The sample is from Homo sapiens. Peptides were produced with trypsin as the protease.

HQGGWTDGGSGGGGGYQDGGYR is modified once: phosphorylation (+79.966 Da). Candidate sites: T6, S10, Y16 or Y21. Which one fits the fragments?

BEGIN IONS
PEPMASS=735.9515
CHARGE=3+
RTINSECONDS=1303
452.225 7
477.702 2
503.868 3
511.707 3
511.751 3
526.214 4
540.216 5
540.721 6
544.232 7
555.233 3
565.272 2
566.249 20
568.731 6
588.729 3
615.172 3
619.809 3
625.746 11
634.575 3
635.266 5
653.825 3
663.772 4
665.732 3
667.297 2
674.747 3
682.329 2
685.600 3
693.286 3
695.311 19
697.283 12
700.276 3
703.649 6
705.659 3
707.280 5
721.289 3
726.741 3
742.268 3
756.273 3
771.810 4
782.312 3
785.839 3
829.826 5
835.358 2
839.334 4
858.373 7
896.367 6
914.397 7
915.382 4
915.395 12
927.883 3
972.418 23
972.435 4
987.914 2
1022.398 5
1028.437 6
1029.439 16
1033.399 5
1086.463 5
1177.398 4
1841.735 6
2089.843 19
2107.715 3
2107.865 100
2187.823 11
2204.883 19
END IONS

The observation of b7+ at 782.312, b8+ at 839.334 and b9+ at 896.367 is consistent with S10 and inconsistent with T6. Putting the modification on S10 matches y8+ at 915.395, y9+ at 972.418 and y10+ at 1029.439; putting it on Y16 does not. Putting the modification on S10 matches y6+ at 695.311, y9+ at 972.418 and y10+ at 1029.439; putting it on Y21 does not. The peptide is HQGGWTDGGS[Phospho]GGGGGYQDGGYR; the site is S10.

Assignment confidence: 99%
Identified fragments:
ion	m/z
y4+	452.225
y9-H2O++	477.702
b11-H3PO4++	511.707
b12-H3PO4++	540.216
b12-H3PO4++ iso1	540.721
b5+	566.249
b13-H3PO4++	568.731
b15-H3PO4++	625.746
y14-H3PO4++	635.266
y15-H3PO4++	663.772
b15-H2O++	665.732
b6+	667.297
b15++	674.747
y6+	695.311
b16-H3PO4++	707.280
y16-H3PO4++	721.289
b16++	756.273
y17-H3PO4++	771.810
b7+	782.312
b8+	839.334
y7+	858.373
b9+	896.367
y8+	915.395
y9+	972.418
b11-H3PO4+	1022.398
y10+	1029.439
y11+	1086.463
b12+	1177.398